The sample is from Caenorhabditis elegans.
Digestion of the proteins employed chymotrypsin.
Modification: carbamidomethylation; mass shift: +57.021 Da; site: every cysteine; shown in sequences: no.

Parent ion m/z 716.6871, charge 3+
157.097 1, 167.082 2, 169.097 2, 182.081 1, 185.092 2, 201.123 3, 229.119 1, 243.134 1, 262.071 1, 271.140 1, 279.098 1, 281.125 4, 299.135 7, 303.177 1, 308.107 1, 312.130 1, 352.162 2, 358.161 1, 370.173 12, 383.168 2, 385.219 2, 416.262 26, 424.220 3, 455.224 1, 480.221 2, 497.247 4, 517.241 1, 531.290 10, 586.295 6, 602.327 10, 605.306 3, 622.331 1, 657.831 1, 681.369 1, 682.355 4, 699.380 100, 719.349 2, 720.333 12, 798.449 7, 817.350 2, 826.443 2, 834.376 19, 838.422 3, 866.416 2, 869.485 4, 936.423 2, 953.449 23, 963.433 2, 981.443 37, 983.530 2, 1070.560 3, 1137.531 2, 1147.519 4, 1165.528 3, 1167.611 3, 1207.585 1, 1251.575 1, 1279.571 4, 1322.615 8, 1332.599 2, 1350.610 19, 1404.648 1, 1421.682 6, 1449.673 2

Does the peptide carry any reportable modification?
No reportable modification.

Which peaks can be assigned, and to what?
416.262 y4, 531.290 y5 +D, 602.327 y6 +A, 699.380 y7 +P, 798.449 y8 +V, 869.485 y9 +A, 983.530 y10 +N, 1070.560 y11 +S, 1167.611 y12 +P, 229.119 b2 +DL, 385.219 b3 +R, 605.306 b5 +YG, 720.333 b6 +D, 834.376 b7 +N, 981.443 b8 +F, 1165.528 b10 +PS, 1279.571 b11 +N, 1350.610 b12 +A, 1449.673 b13 +V, 681.369 y7-H2O, 682.355 y7-NH3, 817.350 b7-NH3, 963.433 b8-H2O, 1147.519 b10-H2O, 1332.599 b12-H2O, 201.123 a2, 953.449 a8, 1137.531 a10, 1251.575 a11, 1322.615 a12, 1421.682 a13, 157.097 internal-PS-CO, 167.082 internal-PS-H2O, 169.097 internal-PA, 185.092 internal-PS, 281.125 internal-PSN-H2O, 299.135 internal-PSN, 370.173 internal-PSNA, 497.247 internal-PADGR

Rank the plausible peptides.
DLRYGDNFPSNAVPADGRAL
Match confidence: 99%

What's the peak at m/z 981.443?
The signal at m/z 981.443 is annotated b8: the first 8 residues (DLRYGDNF), charge 1+.

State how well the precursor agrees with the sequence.
Against the calculated m/z of 716.6871, the error is -0.1 ppm.

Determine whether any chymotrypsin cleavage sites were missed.
Yes, 2; the enzyme did not cut after L2 and Y4.

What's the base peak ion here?
m/z 699.380 is y7: the last 7 residues (PADGRAL), charge 1+.